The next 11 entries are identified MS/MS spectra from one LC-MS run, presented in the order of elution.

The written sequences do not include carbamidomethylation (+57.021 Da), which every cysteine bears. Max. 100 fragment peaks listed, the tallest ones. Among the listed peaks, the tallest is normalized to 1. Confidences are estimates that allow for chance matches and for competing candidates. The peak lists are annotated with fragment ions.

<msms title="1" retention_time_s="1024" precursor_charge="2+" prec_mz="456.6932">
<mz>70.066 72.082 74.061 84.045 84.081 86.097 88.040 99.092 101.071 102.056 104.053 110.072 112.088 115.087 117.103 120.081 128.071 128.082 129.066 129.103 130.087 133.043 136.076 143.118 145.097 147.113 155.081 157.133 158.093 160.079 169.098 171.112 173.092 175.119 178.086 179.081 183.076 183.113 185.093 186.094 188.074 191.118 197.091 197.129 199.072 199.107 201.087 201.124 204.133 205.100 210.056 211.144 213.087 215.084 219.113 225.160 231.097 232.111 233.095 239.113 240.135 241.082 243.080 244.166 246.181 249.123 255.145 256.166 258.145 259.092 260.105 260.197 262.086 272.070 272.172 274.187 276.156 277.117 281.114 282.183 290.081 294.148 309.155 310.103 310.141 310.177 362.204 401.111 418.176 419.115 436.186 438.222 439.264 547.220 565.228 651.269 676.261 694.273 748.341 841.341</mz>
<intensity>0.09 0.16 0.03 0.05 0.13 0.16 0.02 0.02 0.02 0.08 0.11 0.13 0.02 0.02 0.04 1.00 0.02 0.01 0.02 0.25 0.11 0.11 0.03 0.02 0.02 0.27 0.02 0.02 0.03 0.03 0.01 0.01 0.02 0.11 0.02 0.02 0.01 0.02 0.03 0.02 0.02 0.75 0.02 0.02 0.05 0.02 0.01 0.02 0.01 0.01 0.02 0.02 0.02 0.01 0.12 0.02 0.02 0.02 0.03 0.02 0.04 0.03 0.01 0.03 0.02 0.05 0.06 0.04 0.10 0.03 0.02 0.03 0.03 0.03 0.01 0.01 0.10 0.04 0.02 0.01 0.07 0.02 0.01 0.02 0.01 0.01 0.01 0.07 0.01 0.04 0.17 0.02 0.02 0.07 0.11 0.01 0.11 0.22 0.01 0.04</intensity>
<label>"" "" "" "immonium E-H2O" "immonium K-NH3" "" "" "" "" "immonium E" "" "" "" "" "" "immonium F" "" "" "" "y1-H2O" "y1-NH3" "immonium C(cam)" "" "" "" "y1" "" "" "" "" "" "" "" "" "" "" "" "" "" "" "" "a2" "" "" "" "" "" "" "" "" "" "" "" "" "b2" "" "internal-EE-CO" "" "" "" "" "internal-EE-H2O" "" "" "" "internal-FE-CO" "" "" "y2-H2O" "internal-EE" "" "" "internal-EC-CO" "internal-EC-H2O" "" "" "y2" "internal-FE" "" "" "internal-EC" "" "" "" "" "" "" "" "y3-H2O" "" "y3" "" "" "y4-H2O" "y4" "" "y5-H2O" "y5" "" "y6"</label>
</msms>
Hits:
#1 AFEECEK, very strong
Error: +2.6 ppm; Organism: Caenorhabditis elegans; Neutral mass: 911.372 Da

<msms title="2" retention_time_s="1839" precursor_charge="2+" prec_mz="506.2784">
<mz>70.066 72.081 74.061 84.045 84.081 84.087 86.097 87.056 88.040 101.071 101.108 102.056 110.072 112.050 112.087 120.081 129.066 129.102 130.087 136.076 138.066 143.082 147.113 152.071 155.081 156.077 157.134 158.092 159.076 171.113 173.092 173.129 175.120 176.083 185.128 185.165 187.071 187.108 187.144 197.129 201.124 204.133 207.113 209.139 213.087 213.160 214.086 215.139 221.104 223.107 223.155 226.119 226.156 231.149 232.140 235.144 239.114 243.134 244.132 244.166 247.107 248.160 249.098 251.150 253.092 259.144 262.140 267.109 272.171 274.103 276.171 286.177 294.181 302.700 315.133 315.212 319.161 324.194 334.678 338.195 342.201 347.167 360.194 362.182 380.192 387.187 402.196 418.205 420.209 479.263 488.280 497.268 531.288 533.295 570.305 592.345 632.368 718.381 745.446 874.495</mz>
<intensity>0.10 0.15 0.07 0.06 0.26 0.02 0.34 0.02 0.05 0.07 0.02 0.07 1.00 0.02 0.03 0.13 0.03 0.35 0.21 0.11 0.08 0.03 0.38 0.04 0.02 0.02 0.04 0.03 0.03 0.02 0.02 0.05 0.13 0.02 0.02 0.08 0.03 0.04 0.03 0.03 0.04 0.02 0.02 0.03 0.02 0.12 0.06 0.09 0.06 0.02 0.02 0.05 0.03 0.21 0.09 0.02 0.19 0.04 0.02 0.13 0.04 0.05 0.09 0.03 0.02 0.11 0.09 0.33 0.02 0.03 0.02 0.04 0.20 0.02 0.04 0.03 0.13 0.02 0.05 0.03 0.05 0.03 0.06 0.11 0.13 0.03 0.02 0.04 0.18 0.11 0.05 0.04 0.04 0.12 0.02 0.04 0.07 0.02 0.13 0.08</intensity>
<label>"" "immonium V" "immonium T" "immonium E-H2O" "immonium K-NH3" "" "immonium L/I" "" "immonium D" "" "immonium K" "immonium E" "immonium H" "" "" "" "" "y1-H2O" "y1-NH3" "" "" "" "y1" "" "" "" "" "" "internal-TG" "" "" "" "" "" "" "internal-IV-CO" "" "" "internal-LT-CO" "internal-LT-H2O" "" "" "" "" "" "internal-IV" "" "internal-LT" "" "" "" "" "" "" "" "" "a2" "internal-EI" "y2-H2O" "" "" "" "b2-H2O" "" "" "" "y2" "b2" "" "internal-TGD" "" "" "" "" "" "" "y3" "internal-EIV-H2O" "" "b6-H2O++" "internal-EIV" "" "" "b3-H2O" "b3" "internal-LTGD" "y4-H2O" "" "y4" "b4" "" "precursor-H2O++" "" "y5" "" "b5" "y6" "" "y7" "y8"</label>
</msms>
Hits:
#1 HEIVLTGDK, very strong
Error: +2.6 ppm; Organism: Caenorhabditis elegans; Neutral mass: 1010.542 Da

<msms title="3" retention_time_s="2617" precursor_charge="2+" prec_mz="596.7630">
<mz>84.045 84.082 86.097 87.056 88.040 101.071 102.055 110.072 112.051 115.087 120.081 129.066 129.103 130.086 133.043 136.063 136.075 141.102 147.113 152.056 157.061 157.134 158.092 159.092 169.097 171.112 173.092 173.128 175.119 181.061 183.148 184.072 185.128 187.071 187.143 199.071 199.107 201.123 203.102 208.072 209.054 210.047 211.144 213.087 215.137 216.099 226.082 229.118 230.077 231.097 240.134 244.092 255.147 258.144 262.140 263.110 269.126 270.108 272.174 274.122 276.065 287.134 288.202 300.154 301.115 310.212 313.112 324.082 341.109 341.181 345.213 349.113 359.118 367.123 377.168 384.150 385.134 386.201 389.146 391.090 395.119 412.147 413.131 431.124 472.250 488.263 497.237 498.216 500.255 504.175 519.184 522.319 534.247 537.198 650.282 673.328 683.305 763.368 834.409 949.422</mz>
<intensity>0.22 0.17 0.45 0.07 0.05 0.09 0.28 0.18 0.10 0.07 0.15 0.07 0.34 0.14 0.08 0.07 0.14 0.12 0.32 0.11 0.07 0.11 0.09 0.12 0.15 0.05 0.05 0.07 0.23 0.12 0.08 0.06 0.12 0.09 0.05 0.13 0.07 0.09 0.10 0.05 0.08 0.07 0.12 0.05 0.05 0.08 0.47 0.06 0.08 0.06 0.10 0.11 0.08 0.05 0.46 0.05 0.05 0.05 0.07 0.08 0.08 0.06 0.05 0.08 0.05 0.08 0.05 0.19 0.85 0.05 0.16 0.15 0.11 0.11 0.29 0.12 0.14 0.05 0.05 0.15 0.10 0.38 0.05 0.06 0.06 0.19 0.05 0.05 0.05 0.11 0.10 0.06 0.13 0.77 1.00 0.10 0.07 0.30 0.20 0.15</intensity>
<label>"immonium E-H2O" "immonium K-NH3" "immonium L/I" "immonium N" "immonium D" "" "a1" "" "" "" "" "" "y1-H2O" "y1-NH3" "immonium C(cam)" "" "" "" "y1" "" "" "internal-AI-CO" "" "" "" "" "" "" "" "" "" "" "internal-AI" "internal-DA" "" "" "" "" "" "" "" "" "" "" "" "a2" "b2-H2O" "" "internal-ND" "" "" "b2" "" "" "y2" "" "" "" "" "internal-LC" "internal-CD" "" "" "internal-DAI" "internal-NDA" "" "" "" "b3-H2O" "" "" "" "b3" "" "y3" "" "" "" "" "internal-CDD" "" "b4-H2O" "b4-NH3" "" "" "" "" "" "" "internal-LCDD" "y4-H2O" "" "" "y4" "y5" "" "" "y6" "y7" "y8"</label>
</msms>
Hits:
#1 ENDAILCDDK, very strong
Error: +3.1 ppm; Organism: Caenorhabditis elegans; Neutral mass: 1191.511 Da

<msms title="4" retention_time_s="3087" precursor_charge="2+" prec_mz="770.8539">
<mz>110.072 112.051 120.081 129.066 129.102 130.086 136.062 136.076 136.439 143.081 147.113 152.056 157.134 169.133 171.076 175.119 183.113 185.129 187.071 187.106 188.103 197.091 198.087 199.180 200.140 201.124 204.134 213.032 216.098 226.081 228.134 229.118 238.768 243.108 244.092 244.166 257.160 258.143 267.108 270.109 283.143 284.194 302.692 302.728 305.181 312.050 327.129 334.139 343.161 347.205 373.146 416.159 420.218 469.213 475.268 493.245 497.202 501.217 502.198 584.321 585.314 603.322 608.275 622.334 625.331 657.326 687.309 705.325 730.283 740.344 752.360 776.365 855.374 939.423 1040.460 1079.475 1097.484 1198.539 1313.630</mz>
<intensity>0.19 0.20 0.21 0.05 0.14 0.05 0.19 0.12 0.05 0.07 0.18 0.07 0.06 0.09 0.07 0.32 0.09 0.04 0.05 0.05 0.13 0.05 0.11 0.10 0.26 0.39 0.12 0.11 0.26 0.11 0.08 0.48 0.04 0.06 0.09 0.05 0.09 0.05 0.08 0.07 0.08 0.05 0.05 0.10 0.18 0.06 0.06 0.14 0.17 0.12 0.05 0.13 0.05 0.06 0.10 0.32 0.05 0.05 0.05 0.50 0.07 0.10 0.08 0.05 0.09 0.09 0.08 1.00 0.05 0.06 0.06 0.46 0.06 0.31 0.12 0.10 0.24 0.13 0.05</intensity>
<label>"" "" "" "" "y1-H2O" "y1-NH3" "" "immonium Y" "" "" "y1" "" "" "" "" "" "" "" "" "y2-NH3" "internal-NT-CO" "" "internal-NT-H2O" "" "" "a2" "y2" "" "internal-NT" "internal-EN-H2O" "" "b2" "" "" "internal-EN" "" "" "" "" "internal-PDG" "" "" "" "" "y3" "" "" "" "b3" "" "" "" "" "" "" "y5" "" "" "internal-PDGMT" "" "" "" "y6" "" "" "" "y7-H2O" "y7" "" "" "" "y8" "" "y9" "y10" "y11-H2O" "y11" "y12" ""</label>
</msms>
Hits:
#1 VENTGTYAPDGMTGK, very strong
Error: +3.7 ppm; Organism: Caenorhabditis elegans; Neutral mass: 1539.693 Da

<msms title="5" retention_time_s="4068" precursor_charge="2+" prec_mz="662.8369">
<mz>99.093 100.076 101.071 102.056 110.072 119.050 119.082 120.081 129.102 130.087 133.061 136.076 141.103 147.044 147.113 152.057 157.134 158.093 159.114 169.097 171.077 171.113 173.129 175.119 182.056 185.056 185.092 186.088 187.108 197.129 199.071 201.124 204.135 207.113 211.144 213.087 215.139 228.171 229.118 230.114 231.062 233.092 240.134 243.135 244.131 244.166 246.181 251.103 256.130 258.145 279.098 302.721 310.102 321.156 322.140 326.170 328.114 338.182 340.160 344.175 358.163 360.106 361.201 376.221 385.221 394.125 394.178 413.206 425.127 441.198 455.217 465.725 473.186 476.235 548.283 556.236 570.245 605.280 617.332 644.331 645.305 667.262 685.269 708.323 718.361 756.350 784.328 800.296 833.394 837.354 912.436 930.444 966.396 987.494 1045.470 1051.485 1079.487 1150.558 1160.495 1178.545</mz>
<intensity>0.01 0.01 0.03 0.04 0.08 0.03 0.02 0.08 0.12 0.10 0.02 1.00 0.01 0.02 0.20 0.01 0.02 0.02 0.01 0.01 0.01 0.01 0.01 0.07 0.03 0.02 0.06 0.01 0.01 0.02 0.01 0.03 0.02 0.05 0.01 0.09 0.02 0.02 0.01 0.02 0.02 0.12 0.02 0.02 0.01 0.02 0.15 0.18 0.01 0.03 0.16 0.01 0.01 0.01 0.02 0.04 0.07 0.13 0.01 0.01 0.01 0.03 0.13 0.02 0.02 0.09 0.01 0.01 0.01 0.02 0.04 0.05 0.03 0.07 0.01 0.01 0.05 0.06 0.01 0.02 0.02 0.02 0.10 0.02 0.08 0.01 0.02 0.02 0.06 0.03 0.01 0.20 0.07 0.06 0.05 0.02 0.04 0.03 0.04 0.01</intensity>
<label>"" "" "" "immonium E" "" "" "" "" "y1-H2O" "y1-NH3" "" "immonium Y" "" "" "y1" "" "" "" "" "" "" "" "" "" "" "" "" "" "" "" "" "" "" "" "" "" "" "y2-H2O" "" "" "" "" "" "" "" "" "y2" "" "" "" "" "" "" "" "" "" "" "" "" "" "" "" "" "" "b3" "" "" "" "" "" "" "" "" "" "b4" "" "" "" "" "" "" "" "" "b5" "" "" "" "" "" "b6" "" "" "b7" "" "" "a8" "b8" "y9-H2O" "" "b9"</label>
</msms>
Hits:
#1 RLDYCEELVK, strong
Error: +7.5 ppm; Organism: Caenorhabditis elegans; Neutral mass: 1323.659 Da
Further peaks fit a co-eluting peptide: YDDPDLEDDVK, charge 2, m/z 662.29; its peaks: 279.10 b2; 394.13 b3; 476.24 y4; 605.28 y5; 718.36 y6; 833.39 y7; 930.44 y8; 1045.47 y9; 1160.50 y10

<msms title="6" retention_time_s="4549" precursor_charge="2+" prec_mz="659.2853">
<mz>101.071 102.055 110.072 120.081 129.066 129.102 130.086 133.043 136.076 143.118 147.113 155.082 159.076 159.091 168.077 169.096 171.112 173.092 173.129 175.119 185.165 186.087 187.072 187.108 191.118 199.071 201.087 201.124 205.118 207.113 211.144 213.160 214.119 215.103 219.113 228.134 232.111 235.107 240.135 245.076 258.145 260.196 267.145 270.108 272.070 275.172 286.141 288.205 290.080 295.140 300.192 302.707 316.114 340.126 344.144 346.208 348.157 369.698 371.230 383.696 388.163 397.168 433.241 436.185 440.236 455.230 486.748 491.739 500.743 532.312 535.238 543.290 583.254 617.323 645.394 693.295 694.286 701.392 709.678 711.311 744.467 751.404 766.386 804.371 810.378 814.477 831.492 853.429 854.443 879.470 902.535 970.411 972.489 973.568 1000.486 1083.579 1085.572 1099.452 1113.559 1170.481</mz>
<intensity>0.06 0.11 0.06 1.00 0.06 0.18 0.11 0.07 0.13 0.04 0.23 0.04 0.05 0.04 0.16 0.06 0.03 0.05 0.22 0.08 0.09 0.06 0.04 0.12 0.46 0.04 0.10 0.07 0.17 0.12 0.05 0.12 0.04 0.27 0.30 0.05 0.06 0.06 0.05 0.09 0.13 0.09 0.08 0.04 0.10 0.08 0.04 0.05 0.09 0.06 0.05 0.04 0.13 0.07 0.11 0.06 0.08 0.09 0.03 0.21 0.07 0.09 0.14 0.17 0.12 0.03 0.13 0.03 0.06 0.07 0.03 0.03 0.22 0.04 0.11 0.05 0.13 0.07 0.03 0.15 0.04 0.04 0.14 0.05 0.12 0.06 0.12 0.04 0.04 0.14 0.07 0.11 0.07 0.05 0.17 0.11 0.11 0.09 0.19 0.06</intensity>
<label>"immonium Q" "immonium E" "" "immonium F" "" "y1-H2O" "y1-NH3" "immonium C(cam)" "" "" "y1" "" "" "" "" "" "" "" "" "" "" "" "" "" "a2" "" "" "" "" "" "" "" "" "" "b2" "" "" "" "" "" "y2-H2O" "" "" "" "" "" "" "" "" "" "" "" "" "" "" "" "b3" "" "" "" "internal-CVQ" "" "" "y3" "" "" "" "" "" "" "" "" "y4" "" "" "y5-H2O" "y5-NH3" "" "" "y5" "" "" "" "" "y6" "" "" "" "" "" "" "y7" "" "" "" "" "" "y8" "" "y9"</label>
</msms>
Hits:
#1 FAECVQFCEK, very strong
Error: +2.4 ppm; Organism: Caenorhabditis elegans; Neutral mass: 1316.556 Da
Further peaks fit a co-eluting peptide: VDEAASVLVSAQK, charge 2, m/z 658.86; its peaks: 215.10 b2; 275.17 y2; 344.14 b3; 346.21 y3; 433.24 y4; 532.31 y5; 645.39 y6; 831.49 y8; 902.54 y9; 973.57 y10

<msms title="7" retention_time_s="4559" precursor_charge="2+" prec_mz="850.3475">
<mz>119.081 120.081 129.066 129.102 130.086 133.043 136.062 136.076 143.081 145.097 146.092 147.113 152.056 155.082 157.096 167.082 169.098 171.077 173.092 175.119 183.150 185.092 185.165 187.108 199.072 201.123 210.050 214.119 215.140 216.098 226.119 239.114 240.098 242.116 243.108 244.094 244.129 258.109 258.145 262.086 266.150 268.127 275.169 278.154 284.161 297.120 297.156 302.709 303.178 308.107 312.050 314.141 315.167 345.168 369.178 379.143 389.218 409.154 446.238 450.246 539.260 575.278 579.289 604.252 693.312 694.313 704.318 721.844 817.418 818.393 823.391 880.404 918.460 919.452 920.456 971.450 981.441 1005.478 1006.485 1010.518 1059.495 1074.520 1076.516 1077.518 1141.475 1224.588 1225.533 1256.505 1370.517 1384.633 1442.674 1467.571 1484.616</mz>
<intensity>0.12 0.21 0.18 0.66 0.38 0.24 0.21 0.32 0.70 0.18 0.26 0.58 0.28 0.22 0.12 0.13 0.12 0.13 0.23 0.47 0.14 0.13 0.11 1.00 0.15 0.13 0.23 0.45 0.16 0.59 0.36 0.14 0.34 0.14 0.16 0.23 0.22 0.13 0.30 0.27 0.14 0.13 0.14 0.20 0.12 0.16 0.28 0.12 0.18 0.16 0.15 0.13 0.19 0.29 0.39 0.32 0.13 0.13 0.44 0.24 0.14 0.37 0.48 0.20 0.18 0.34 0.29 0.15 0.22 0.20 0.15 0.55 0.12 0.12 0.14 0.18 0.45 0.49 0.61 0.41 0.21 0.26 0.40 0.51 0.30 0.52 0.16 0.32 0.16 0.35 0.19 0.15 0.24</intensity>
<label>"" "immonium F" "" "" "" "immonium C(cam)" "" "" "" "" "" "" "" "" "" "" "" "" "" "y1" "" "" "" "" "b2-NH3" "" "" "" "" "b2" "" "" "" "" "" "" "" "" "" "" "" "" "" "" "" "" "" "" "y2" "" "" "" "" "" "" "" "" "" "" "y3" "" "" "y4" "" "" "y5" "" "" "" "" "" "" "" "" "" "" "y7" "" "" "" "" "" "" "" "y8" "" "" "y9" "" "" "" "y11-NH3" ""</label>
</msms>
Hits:
#1 SQNNDCTWDEFQR, very strong
Error: +6.6 ppm; Organism: Caenorhabditis elegans; Neutral mass: 1698.680 Da
Further peaks fit a co-eluting peptide: AAATCFASTIEEGNQK, charge 2, m/z 849.40; its peaks: 143.08 b2; 147.11 y1; 214.12 b3; 315.17 b4; 446.24 y4; 575.28 y5; 704.32 y6; 1005.48 y9; 1076.52 y10

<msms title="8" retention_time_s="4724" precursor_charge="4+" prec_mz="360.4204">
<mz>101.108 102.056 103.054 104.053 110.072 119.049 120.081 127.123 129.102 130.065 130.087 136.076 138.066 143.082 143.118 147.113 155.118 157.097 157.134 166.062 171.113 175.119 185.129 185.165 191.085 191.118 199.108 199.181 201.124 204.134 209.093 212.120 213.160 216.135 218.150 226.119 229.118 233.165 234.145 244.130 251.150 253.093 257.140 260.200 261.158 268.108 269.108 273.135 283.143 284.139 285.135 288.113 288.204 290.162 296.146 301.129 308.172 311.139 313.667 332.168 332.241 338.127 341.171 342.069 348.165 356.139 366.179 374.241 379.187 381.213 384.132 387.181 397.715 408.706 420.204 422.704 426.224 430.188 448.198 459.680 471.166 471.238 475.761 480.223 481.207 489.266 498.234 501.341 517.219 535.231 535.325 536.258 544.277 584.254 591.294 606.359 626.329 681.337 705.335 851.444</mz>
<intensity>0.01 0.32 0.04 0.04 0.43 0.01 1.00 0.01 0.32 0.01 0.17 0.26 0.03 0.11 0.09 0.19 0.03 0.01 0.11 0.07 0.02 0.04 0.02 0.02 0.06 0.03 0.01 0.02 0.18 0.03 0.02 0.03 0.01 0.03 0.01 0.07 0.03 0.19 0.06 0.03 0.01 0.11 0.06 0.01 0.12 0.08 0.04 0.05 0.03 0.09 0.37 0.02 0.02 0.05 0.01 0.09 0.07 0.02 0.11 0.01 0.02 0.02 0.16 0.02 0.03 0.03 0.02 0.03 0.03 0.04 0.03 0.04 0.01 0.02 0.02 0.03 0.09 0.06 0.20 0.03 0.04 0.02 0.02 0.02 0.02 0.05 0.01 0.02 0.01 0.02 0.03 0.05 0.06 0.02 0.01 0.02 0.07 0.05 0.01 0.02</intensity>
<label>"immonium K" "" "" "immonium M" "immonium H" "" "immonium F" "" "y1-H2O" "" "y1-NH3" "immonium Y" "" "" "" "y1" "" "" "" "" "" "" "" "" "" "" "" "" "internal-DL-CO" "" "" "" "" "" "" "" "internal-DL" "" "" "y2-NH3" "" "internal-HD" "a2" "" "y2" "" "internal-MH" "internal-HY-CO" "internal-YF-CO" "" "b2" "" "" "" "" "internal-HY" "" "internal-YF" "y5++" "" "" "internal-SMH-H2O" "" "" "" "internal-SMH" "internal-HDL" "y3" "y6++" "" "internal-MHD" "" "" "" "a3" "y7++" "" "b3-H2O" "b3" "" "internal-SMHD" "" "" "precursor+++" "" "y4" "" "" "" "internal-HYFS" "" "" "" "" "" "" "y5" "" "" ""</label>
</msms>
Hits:
#1 FHYFSMHDLNK, very strong
Error: +1.8 ppm; Organism: Caenorhabditis elegans; Neutral mass: 1437.652 Da

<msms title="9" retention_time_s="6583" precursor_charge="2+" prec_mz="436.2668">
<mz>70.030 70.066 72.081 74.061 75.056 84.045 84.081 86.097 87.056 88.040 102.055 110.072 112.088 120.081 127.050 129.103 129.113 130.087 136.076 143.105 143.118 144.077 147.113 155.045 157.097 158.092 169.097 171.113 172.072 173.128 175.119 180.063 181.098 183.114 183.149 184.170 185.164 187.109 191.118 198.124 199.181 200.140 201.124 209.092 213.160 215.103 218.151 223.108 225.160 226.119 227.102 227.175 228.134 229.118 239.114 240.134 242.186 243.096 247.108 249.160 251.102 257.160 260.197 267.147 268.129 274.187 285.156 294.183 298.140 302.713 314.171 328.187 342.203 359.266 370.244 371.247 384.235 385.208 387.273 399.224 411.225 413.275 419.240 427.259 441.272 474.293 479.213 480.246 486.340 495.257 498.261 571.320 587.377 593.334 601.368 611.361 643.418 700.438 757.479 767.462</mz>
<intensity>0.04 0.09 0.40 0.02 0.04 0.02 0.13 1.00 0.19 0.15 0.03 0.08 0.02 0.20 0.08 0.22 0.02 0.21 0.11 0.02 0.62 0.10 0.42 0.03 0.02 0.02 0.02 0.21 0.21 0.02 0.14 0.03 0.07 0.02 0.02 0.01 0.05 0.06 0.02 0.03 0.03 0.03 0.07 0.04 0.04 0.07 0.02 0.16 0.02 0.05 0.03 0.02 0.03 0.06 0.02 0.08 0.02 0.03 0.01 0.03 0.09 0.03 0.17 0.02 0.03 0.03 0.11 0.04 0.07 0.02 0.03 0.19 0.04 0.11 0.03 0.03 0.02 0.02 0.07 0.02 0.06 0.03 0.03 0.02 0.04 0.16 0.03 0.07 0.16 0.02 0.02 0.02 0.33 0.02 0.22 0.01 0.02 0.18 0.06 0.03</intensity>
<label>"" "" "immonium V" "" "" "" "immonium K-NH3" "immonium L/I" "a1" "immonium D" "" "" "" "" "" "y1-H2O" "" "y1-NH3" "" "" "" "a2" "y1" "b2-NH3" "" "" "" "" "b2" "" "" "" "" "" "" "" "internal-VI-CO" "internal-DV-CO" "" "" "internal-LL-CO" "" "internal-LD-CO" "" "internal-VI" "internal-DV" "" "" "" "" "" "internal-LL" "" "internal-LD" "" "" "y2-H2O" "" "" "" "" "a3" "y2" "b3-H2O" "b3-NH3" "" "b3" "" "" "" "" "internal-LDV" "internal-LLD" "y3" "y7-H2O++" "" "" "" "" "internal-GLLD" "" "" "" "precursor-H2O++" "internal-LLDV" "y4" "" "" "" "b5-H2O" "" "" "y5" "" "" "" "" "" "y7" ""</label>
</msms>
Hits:
#1 NGLLDVIK, very strong
Error: +1.8 ppm; Organism: Caenorhabditis elegans; Neutral mass: 870.519 Da
Further peaks fit a co-eluting peptide: GIVDVLVR, charge 2, m/z 435.78; its peaks: 171.11 b2; 175.12 y1; 274.19 y2; 385.21 b4; 387.27 y3; 486.34 y4; 601.37 y5; 700.44 y6

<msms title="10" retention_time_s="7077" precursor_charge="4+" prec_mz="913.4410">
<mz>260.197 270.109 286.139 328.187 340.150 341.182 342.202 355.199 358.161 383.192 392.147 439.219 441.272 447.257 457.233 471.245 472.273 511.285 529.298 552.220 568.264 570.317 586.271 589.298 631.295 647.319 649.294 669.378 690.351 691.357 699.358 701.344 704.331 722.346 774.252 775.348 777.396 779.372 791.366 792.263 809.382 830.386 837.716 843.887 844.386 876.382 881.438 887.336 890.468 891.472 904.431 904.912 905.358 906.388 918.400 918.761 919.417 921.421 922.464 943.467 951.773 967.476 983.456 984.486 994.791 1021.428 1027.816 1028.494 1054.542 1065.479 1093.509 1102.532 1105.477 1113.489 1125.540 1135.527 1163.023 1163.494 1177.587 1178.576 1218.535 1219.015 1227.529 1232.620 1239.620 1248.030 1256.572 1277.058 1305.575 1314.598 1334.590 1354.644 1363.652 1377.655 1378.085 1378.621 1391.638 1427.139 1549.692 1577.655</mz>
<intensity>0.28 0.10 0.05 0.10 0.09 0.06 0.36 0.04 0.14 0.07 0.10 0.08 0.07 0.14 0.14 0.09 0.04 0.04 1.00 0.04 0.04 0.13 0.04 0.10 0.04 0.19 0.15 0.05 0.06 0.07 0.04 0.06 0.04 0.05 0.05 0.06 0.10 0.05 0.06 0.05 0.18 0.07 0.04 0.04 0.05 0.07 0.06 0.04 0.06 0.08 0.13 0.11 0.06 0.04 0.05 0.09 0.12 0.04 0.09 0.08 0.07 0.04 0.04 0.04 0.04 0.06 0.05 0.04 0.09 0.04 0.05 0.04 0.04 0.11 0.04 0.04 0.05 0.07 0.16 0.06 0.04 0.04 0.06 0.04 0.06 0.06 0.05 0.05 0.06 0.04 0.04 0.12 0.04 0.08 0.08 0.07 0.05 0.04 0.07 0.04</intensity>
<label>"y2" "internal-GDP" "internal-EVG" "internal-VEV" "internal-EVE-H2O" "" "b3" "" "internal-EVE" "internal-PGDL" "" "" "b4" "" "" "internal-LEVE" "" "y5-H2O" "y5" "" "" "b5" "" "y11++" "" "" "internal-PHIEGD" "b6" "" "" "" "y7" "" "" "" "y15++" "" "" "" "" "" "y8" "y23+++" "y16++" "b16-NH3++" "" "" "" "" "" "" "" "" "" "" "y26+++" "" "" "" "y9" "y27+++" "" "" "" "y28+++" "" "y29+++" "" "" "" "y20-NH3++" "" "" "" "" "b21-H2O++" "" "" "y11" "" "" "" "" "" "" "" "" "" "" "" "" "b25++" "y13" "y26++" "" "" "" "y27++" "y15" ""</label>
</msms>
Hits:
#1 VLEVEVEVGADNGHQQIFHGEGEPHIEGDPGDLK, strong
Error: +1.8 ppm; Organism: Caenorhabditis elegans; Neutral mass: 3649.735 Da

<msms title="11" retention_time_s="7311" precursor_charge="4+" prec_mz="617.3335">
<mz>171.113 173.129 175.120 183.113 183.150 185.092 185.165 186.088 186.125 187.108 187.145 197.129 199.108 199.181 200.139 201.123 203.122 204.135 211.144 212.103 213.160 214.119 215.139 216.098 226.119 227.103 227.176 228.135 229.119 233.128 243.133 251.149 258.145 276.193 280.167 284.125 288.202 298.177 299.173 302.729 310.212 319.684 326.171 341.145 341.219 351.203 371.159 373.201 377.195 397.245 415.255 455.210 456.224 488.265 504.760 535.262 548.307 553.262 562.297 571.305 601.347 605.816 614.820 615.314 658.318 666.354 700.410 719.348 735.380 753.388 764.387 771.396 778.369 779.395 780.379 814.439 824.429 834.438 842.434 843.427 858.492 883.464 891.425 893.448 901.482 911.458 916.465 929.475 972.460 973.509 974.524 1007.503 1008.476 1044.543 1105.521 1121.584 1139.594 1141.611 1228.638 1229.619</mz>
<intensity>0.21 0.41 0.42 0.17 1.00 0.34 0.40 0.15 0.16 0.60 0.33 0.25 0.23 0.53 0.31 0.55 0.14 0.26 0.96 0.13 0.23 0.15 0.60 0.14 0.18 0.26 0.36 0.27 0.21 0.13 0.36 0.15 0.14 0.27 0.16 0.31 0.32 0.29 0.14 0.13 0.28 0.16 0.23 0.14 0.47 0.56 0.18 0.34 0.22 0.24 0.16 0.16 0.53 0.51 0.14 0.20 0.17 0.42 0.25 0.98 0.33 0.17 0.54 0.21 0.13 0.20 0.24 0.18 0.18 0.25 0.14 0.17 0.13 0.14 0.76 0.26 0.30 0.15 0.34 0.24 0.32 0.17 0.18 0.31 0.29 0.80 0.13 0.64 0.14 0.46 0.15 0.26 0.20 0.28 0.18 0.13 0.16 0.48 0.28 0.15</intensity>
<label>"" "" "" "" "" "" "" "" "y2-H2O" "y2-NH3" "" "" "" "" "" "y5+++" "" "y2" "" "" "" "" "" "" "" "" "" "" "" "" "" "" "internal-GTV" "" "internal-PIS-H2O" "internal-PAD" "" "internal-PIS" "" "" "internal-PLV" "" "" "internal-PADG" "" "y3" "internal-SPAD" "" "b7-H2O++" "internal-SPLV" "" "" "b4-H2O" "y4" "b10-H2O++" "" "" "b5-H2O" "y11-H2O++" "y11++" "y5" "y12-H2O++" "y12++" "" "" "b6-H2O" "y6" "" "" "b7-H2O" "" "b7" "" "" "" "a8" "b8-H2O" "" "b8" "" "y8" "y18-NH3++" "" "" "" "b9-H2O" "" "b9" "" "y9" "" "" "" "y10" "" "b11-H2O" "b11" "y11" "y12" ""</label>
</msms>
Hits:
#1 ESTRPISASPLVSPADGTVLHFGK, very strong
Error: +5.4 ppm; Organism: Caenorhabditis elegans; Neutral mass: 2465.305 Da

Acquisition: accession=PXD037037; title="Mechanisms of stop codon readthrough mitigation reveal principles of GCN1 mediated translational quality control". Species listed for the study: Caenorhabditis elegans and Homo sapiens. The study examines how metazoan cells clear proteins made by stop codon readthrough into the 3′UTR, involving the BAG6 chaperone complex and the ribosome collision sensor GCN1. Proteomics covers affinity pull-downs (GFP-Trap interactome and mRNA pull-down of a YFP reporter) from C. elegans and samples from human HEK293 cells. Proteolytic enzyme: trypsin. Instrument: Q Exactive HF, HCD.